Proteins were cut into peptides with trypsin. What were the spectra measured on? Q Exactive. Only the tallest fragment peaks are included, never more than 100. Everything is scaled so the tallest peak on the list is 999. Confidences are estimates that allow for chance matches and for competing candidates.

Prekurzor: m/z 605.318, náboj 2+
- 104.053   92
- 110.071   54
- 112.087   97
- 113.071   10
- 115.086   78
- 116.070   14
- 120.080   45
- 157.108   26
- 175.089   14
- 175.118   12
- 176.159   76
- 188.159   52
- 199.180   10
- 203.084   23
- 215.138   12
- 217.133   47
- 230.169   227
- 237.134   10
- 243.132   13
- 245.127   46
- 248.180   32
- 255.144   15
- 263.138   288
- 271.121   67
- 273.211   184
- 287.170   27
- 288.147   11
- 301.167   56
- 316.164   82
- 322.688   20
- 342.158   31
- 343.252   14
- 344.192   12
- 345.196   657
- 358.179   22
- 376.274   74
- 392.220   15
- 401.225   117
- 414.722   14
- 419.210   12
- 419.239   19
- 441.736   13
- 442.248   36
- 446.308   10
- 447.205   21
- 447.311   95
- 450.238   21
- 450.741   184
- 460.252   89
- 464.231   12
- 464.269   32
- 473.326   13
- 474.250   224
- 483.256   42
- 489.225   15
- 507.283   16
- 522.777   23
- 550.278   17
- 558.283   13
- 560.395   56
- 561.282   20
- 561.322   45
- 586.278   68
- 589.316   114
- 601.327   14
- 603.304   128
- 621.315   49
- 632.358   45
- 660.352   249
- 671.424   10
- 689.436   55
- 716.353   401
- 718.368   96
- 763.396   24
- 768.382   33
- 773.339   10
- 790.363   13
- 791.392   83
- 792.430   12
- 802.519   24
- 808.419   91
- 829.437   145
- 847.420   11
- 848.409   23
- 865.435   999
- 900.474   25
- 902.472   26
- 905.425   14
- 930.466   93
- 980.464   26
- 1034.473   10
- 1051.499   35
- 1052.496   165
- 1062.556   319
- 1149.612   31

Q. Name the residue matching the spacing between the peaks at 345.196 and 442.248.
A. The spacing comes out at 97.052. That corresponds to proline (P), residue mass 97.053.

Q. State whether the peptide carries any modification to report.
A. Yes. Modification entry: a TMT 6/10/11-plex tag on the N-terminus.

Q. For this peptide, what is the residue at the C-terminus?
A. The residue is phenylalanine (F).

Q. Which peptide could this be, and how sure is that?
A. [+229.1629]-DPFAMRPF
Confidence in the match: 0.99

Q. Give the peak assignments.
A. {"865.44": "y7", "345.20": "b1", "263.14": "y2", "660.35": "b4", "230.17": "whole tag", "474.25": "b6^2", "603.30": "int PFAMR", "401.23": "y3-H2O", "589.32": "b3", "112.09": "immonium R-NH3", "930.47": "b6-NH3", "104.05": "immonium M", "791.39": "b5", "316.16": "int PFA", "621.32": "y5", "245.13": "y2-H2O", "120.08": "immonium F", "632.36": "a4", "561.32": "a3", "442.25": "b2", "768.38": "y6", "763.40": "a5", "522.78": "b7^2", "203.08": "int AM", "848.41": "y7-NH3", "447.21": "int PFAM", "419.24": "y3", "550.28": "y4", "175.09": "int AM-CO", "288.15": "int MR"}